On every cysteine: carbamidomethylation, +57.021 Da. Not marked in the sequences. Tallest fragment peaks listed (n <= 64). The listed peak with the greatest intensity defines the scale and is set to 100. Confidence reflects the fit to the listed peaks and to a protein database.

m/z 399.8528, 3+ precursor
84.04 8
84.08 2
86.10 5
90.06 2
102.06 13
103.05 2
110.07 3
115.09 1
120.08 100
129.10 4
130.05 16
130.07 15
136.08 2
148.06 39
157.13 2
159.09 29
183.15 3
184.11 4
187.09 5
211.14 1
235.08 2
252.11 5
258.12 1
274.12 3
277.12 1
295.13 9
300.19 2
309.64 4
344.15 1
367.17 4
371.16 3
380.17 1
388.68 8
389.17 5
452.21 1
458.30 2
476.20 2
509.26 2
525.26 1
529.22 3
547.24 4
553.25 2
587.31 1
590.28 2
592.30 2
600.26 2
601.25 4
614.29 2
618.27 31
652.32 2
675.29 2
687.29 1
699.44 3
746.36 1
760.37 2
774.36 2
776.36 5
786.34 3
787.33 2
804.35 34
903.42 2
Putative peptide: NHHSAAWVFE 99%
Calculated monoisotopic mass: 1196.5363 Da; Explained intensity: 77%; Cleavages seen: 8 of 9; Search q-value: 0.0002; Measured neutral mass: 1196.537 Da; Cleavage: one end was not made by the enzyme; Order not fixed by the main ion series: N1-H2
Annotated peaks: 102.06 immonium E, 110.07 immonium H, 120.08 immonium F, 130.05 y_1-H2O, 148.06 y_1, 159.09 immonium W, 235.08 b_2-NH3, 252.11 b_2, 258.12 int(AW), 274.12 b_5 2+, 277.12 y_2-H2O, 295.13 y_2, 309.64 b_6 2+, 367.17 int(HSAA), 371.16 b_3-H2O, 389.17 b_3, 452.21 b_8 2+, 476.20 b_4, 529.22 b_5-H2O, 547.24 b_5, 590.28 a_6, 600.26 b_6-H2O, 601.25 b_6-NH3, 618.27 b_6, 786.34 b_7-H2O, 787.33 b_7-NH3, 804.35 b_7, 903.42 b_8

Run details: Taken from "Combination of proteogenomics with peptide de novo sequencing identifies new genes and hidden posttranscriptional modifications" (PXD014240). Species of origin: Sordaria macrospora. Conditions of this sample: strain: R19027 (wild type); genotype: wild type; genome: PRJNA391581; material: mycelium; time: 7 days; medium: BMM liquid medium; method: trypsin digestion, pH 8. Proteolysis: trypsin.